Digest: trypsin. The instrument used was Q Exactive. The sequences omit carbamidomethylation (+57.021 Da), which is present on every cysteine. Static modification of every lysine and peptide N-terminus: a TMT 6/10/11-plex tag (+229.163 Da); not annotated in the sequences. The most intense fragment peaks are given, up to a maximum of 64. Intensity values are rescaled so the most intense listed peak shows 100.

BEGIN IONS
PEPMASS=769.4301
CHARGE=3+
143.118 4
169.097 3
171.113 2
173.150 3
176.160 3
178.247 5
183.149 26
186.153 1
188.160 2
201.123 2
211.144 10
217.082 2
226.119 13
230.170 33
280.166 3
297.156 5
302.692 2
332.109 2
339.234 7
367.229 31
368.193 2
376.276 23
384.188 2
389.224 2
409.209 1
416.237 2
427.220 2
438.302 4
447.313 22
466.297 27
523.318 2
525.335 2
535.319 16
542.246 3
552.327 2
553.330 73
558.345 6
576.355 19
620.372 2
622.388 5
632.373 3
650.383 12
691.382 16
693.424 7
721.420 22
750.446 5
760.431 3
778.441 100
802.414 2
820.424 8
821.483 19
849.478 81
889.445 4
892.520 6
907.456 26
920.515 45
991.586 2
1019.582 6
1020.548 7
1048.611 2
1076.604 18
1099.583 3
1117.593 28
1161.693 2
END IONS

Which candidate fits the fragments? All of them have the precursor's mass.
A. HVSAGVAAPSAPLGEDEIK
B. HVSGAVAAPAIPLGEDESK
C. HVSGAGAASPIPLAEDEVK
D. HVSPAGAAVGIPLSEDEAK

Answer: D
In terms of matched b and y ions, the counts are 5 for A, 5 for B, 5 for C and 18 for D.

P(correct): 99%
Annotation:
778.44	b6
849.48	b7
553.33	b3
920.52	b8
230.17	tag ion
367.23	b1
1117.59	y8
466.30	b2
183.15	int. IP-CO
907.46	y6
376.28	y1
721.42	b5
447.31	y2
576.36	y3
821.48	a7
1076.60	b10
691.38	y4
535.32	b3-H2O
226.12	int. PAG
650.38	b4
211.14	int. IP
820.42	y5
693.42	a5
1020.55	y7
339.23	a1
892.52	a8
1019.58	b9
558.35	y3-H2O
297.16	int. PAGA
622.39	a4
750.45	a6
143.12	int. AV-CO
438.30	a2
889.45	y6-H2O
632.37	b4-H2O
542.25	int. PLSED
760.43	b6-H2O
169.10	int. PA
280.17	y3-NH3++
1099.58	y8-H2O
368.19	int. PAGAA
171.11	int. AV
802.41	y5-H2O
201.12	int. LS
217.08	int. SE
332.11	int. SED
525.34	a3
416.24	b7-H2O++
991.59	a9
1048.61	a10
427.22	int. PLSE